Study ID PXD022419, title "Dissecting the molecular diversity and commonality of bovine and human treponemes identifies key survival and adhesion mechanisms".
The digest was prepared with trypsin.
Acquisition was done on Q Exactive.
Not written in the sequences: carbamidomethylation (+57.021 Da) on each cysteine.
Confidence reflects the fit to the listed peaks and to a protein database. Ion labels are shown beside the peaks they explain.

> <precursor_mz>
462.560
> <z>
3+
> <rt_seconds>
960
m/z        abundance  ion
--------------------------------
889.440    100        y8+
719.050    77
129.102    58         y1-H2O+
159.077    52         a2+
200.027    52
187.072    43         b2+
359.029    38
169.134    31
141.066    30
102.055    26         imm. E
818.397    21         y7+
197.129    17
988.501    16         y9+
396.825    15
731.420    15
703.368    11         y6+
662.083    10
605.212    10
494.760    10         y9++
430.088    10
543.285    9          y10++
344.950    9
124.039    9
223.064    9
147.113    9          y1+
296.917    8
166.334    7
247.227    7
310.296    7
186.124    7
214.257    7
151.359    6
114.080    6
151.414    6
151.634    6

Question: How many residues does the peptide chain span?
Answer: It contains 13 residues.

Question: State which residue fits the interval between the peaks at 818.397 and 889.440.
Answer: A residue mass of 71.037, that of alanine (A), matches the observed gap of 71.043.

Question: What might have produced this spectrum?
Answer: GENPVADQNEGKK [99%]

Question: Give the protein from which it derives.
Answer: PTS beta-glucoside transporter subunit EIIBCA (FUT82_07755, A0AAE6ITI3, Treponema phagedenis), residues 82 to 94; the same sequence is also encoded elsewhere (other genes: 1).

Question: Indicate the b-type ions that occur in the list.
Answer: b2.

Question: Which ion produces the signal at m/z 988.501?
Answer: Assignment for m/z 988.501: y9+, i.e. the last 9 residues (VADQNEGKK), charge 1+.

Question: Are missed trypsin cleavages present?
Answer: The number of missed sites is 1: after K12.